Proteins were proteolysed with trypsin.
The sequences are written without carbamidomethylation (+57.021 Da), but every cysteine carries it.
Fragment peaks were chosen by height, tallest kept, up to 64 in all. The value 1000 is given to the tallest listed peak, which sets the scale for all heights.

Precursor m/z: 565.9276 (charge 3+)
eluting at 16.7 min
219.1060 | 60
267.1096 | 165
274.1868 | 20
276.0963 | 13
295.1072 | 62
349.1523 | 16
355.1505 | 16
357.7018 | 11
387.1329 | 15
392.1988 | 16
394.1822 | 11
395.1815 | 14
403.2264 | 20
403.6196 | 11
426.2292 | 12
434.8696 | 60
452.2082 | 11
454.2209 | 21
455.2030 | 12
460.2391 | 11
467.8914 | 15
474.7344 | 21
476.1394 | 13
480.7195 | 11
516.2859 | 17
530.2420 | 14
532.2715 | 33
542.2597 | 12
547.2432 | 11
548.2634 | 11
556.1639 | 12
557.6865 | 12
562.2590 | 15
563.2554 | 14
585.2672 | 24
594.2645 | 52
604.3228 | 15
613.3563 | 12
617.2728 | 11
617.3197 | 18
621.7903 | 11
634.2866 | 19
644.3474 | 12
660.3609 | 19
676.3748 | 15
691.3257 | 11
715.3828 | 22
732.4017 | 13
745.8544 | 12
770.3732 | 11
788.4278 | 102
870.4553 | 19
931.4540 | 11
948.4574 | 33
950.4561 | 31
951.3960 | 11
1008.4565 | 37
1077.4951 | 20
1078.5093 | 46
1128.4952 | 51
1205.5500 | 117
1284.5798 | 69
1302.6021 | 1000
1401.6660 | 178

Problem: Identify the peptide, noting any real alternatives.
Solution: YMVPQECGAKEEVR (confidence 99%)

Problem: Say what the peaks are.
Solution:
y2 274.1868
y3 403.2264
y4 532.2715
y5 660.3609
y7 788.4278
y8 948.4574
y8++ 474.7344
y9 1077.4951
y10 1205.5500
y11 1302.6021
y12 1401.6660
b2 295.1072
b3 394.1822
y9-H2O++ 530.2420
y11-H2O 1284.5798

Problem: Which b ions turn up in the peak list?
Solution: b2 and b3.